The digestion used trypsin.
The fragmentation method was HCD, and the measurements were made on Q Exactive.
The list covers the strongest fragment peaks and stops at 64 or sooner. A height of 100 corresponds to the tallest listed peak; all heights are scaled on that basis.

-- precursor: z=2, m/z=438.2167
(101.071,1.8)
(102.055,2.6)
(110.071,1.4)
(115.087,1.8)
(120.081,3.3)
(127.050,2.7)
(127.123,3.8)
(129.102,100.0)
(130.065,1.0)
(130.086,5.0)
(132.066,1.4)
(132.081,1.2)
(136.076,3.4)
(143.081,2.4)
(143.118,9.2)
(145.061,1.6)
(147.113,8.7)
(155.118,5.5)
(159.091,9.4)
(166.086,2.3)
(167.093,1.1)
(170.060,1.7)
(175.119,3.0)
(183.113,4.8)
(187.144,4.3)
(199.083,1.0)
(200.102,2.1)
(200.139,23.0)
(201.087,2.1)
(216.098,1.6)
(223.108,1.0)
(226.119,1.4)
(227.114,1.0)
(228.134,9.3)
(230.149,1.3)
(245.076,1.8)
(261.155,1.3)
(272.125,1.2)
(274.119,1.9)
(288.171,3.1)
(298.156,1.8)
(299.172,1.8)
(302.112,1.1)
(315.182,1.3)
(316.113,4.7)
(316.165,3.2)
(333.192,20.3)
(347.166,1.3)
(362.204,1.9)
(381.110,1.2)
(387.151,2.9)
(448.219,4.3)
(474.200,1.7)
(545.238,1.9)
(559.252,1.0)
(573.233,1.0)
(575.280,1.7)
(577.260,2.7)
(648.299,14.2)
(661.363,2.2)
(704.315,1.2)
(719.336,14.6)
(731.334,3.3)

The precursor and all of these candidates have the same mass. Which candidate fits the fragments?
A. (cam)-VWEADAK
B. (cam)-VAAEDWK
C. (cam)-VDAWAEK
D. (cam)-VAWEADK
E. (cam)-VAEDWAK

Select B ((cam)-VAAEDWK).

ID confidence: 0.90
Fragment annotation:
| m/z | ion |
|---|---|
| 102.055 | imm(E) |
| 115.087 | internal AA-CO |
| 129.102 | a1 |
| 130.086 | y1-NH3 |
| 143.081 | internal AA |
| 147.113 | y1 |
| 159.091 | imm(W) |
| 200.139 | a2 |
| 201.087 | internal AE |
| 228.134 | b2 |
| 245.076 | internal ED |
| 272.125 | internal AAE |
| 274.119 | internal DW-CO |
| 299.172 | b3 |
| 302.112 | internal DW |
| 315.182 | y2-H2O |
| 316.113 | internal AED |
| 316.165 | y2-NH3 |
| 333.192 | y2 |
| 387.151 | internal AAED |
| 448.219 | y3 |
| 559.252 | y4-H2O |
| 577.260 | y4 |
| 648.299 | y5 |
| 719.336 | y6 |